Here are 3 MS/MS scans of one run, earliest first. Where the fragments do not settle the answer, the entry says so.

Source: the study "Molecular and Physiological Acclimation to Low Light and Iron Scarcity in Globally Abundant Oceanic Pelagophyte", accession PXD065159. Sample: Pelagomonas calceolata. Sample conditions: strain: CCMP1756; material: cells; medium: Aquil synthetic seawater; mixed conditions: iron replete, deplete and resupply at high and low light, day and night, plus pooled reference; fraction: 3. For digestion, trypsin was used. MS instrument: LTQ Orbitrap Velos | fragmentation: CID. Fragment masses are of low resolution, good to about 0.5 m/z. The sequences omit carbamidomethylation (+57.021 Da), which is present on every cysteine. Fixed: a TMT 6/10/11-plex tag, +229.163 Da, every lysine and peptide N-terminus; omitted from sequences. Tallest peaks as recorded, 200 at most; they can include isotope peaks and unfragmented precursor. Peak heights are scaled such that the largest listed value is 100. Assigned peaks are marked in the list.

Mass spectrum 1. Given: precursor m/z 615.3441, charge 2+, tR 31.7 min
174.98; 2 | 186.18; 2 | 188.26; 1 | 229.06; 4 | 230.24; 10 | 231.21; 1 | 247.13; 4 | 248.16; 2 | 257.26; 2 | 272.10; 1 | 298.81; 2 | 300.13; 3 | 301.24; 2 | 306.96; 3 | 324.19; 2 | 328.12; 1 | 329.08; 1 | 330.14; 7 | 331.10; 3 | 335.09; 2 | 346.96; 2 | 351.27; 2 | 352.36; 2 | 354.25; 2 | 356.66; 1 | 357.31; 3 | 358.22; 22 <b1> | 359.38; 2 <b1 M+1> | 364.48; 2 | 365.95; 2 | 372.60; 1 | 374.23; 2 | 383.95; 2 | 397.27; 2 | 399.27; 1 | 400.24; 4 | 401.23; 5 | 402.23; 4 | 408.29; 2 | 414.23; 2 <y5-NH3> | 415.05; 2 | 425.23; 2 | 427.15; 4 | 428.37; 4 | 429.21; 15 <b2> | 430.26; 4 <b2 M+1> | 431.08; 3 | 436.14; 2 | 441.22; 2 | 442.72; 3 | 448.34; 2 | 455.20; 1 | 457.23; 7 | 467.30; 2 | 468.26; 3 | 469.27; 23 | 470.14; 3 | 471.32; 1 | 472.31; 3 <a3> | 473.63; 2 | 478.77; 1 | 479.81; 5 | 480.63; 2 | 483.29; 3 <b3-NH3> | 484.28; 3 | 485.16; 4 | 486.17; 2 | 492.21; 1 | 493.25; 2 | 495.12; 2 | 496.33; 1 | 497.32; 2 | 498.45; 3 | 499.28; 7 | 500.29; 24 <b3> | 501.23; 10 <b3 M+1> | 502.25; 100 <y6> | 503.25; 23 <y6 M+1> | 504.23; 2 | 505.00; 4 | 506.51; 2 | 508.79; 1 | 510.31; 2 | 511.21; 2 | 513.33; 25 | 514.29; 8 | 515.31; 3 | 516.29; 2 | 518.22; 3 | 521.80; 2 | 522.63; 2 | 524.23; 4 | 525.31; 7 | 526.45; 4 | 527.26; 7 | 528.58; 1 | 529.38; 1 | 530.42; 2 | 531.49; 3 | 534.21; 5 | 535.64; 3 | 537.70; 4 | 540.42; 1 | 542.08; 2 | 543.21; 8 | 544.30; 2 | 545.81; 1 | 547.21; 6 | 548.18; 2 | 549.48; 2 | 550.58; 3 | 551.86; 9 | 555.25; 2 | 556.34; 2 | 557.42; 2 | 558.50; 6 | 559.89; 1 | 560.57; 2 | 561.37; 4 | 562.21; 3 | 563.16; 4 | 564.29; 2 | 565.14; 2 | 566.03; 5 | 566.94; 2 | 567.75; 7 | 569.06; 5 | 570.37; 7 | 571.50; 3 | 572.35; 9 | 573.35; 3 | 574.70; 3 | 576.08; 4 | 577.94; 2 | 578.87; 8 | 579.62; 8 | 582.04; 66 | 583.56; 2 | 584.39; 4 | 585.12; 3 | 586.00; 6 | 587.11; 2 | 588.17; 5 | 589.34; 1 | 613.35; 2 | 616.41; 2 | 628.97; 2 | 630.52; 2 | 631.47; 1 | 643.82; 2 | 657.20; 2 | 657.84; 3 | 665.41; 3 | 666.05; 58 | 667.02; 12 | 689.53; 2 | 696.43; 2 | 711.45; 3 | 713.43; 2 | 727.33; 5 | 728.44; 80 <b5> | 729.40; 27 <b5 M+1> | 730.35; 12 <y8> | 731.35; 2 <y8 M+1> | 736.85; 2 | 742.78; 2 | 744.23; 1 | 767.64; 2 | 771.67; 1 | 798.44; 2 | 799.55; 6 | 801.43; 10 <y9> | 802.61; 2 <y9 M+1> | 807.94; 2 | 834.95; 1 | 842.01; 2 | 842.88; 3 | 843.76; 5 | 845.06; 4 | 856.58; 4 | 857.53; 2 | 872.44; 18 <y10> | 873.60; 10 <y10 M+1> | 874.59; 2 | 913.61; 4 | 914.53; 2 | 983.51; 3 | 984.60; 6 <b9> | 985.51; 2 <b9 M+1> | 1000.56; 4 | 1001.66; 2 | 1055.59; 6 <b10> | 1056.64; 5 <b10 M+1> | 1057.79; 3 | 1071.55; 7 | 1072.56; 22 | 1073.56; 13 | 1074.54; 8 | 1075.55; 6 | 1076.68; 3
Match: QAAIDAGGAAR
Certainty: very strong, 98%
Calculated mass: 1228.6727 Da
Explained intensity: 35%
Order not shown by the fragments: I4-D5, A6-A9

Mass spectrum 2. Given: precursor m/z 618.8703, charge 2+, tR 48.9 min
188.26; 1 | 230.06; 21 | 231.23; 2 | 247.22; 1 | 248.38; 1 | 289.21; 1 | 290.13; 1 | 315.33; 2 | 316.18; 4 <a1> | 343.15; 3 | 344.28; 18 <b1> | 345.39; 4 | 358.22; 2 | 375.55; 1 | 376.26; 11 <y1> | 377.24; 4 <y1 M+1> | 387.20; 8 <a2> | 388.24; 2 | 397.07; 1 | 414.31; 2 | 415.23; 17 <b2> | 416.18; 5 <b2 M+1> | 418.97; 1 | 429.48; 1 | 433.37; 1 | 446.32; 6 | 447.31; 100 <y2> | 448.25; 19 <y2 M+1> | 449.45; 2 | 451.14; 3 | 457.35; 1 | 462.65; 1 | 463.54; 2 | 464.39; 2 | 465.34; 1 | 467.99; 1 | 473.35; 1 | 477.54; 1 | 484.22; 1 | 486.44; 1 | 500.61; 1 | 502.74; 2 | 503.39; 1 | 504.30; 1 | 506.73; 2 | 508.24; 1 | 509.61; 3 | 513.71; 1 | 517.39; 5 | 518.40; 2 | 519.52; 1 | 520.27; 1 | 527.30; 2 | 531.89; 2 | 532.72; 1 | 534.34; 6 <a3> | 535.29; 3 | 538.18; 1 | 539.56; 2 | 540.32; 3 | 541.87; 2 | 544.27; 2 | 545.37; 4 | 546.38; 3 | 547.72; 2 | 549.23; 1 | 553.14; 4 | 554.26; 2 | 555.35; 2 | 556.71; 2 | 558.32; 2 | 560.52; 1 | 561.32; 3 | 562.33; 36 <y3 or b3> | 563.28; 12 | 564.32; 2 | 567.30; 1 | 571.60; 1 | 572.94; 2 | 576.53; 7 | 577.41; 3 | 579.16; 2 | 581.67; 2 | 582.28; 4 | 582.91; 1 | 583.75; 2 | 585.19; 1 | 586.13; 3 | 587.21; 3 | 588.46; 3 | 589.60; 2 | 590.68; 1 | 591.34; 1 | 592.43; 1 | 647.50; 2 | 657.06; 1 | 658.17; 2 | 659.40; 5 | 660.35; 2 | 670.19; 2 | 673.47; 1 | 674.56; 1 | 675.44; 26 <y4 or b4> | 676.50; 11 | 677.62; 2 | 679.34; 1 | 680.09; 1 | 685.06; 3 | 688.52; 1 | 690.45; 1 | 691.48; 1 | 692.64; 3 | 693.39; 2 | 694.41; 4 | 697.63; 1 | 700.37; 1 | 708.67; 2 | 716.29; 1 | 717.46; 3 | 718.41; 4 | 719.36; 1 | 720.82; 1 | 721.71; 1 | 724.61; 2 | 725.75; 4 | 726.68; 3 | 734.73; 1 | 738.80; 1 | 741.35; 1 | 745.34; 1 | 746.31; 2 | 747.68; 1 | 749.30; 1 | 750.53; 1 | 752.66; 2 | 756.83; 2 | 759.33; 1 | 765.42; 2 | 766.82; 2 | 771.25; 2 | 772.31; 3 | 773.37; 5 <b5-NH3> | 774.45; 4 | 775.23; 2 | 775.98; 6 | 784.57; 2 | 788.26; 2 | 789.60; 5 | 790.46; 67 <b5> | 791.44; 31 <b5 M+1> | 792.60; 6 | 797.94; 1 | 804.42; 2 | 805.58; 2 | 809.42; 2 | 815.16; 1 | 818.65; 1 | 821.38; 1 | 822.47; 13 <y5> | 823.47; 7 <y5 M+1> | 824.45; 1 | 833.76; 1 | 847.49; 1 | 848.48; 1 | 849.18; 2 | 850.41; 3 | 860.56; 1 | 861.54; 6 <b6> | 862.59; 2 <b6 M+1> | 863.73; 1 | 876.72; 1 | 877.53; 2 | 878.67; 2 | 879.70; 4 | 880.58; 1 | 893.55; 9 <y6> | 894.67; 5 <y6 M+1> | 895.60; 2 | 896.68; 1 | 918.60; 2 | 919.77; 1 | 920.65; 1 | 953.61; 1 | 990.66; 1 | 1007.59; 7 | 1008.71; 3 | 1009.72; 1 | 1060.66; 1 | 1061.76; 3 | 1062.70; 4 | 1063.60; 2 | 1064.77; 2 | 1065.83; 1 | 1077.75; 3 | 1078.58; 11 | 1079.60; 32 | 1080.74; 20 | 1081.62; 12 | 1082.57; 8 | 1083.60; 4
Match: NAFLDAK
Certainty: moderate, 80%

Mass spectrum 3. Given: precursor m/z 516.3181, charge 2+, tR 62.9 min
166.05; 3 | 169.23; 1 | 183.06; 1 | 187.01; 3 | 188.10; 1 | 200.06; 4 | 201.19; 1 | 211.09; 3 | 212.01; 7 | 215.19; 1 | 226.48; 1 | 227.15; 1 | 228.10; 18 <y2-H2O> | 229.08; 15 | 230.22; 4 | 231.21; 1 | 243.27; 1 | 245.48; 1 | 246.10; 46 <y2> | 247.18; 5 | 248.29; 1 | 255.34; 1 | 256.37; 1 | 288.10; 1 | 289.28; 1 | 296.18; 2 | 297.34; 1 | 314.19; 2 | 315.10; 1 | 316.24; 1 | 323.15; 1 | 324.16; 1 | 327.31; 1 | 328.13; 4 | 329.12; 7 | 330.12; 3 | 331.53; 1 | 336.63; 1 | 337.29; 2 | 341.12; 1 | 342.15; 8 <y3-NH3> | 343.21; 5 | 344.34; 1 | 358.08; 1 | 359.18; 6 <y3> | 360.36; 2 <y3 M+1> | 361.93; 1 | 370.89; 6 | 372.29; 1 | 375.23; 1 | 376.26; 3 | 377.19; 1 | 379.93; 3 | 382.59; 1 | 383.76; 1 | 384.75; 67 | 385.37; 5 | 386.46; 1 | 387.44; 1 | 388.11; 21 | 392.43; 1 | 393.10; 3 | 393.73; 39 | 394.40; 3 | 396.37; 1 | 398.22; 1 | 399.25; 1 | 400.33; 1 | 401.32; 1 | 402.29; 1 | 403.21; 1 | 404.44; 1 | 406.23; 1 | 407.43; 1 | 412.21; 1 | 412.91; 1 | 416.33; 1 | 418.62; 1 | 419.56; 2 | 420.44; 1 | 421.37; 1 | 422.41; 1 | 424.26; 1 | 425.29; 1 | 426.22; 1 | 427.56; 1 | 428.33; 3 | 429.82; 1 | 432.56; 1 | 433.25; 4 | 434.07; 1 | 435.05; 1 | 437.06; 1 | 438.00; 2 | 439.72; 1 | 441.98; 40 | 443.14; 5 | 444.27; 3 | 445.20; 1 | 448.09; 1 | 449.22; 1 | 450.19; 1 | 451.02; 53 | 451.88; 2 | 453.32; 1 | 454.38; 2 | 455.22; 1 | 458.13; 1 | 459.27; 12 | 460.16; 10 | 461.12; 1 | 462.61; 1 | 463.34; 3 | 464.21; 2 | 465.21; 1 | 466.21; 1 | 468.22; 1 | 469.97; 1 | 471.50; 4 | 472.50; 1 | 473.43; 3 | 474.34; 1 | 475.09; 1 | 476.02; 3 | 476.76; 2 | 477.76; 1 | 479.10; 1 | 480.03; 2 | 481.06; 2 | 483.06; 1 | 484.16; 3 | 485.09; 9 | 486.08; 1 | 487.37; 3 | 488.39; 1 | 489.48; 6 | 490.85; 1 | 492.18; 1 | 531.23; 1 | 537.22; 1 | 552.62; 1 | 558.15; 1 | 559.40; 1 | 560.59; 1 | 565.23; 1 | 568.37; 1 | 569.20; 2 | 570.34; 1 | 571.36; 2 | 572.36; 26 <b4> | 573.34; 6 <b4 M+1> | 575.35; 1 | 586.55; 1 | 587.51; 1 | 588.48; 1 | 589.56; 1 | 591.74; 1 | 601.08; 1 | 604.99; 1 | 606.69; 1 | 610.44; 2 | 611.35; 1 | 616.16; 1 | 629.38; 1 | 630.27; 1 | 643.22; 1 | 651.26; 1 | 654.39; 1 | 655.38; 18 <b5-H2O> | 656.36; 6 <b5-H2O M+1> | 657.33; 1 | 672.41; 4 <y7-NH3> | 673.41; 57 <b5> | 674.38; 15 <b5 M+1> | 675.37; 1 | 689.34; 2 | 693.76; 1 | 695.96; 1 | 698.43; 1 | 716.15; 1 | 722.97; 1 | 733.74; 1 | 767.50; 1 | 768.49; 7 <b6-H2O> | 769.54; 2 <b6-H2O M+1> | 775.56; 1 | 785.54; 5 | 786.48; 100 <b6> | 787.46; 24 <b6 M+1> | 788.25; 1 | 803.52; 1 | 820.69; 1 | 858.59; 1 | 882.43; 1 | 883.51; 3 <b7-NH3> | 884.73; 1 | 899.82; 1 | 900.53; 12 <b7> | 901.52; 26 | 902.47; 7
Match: LTGATINL
Certainty: strong, 90%
Calculated mass: 1030.6226 Da
Explained intensity: 40%
Order not shown by the fragments: L1-A4